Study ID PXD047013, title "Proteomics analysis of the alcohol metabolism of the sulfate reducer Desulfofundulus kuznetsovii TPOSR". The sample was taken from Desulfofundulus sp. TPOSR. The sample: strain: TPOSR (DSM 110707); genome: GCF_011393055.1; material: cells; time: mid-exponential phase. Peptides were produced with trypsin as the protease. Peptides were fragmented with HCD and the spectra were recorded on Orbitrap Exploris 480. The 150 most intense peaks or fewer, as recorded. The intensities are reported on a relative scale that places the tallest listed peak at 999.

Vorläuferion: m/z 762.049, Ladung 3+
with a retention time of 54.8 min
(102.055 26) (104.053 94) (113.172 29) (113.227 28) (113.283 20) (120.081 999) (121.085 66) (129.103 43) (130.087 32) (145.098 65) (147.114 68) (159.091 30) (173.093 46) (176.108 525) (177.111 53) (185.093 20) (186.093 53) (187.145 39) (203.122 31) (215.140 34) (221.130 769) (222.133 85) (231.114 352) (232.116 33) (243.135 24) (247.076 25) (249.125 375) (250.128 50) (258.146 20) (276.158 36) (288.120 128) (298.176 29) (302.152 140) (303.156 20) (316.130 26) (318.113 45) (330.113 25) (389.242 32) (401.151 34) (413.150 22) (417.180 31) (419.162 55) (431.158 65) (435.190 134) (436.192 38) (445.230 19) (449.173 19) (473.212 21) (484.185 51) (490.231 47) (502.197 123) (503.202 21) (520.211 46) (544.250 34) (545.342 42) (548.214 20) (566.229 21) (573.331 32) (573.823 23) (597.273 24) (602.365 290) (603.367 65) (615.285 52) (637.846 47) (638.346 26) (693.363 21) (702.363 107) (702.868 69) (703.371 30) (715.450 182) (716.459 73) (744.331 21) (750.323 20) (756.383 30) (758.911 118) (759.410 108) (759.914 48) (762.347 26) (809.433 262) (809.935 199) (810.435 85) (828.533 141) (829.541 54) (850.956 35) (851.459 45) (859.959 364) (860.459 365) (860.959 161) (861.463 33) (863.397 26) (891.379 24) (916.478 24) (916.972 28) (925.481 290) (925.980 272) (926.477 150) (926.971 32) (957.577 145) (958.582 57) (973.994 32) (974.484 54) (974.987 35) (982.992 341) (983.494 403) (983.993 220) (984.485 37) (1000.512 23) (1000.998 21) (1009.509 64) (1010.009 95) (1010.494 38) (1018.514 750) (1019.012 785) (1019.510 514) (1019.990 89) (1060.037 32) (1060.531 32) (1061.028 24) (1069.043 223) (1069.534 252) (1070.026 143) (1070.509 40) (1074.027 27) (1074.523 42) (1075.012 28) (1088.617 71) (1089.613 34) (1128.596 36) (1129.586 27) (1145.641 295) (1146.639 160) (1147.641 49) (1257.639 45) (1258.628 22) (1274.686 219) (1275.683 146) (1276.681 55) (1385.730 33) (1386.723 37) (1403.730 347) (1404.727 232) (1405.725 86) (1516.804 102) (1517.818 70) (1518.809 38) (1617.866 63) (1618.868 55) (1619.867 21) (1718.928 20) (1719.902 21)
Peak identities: 102.055 E immonium, 104.053 M immonium, 120.081 F immonium, 121.085 F immonium M+1, 129.103 y1-H2O, 130.087 y1-NH3, 145.098 internal TA-CO, 147.114 y1, 173.093 internal TA, 187.145 internal TI-CO, 215.140 internal TI, 221.130 a2, 222.133 a2 M+1, 231.114 b2-H2O, 232.116 b2-H2O M+1, 243.135 internal IE, 247.076 internal DM, 249.125 b2, 250.128 b2 M+1, 258.146 y2-H2O, 276.158 y2, 288.120 internal TAD, 302.152 b3-H2O, 303.156 b3-H2O M+1, 318.113 internal ADM, 389.242 y3, 417.180 b4-H2O, 419.162 internal TADM, 435.190 b4, 436.192 b4 M+1, 445.230 internal TTIE, 449.173 internal DMTT, 545.342 y4, 548.214 b5-H2O, 566.229 b5, 573.331 y10++, 602.365 y5, 603.367 y5 M+1, 637.846 y11++, 638.346 y11++ M+1, 693.363 y12-H2O++, 702.363 y12++, 702.868 y12++ M+1, 703.371 y12++ M+2, 715.450 y6, 716.459 y6 M+1, 750.323 b7-H2O, 758.911 y13++, 759.410 y13++ M+1, 759.914 y13++ M+2, 809.433 y14++, 809.935 y14++ M+1, 810.435 y14++ M+2, 828.533 y7, 829.541 y7 M+1, 850.956 y15-H2O++, 851.459 y15-H2O++ M+1, 859.959 y15++, 860.459 y15++ M+1, 860.959 y15++ M+2, 861.463 y15++ M+3, 863.397 b8-H2O, 916.478 y16-H2O++, 916.972 y16-H2O++ M+1, 925.481 y16++, 925.980 y16++ M+1, 926.477 y16++ M+2, 926.971 y16++ M+3, 957.577 y8, 958.582 y8 M+1, 973.994 y17-H2O++, 974.484 y17-NH3++, 974.987 y17-NH3++ M+1, 982.992 y17++, 983.494 y17++ M+1, 983.993 y17++ M+2, 1009.509 y18-H2O++, 1010.009 y18-NH3++, 1018.514 y18++, 1019.012 y18++ M+1, 1019.510 y18++ M+2, 1060.037 y19-H2O++, 1060.531 y19-H2O++ M+1, 1061.028 y19-H2O++ M+2, 1069.043 y19++, 1088.617 y9, 1089.613 y9 M+1, 1145.641 y10, 1146.639 y10 M+1, 1147.641 y10 M+2, 1274.686 y11, 1275.683 y11 M+1, 1276.681 y11 M+2, 1385.730 y12-H2O, 1386.723 y12-H2O M+1, 1403.730 y12, 1404.727 y12 M+1, 1405.725 y12 M+2, 1516.804 y13, 1517.818 y13 M+1, 1518.809 y13 M+2, 1617.866 y14, 1618.868 y14 M+1, 1619.867 y14 M+2, 1718.928 y15
Proposed peptides:
* FTADMTTIEEGMELLGRLEK, 0.99
Matched intensity: 85%; Backbone bonds with an ion: 19 of 19; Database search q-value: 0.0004; Protein match: NAD(P)-dependent iron-only hydrogenase catalytic subunit (SAMN02745219_02958, A0A1M6KRP4); Location: 274-293; Observed mass: 2283.125 Da; Cleavage: one end was not made by the enzyme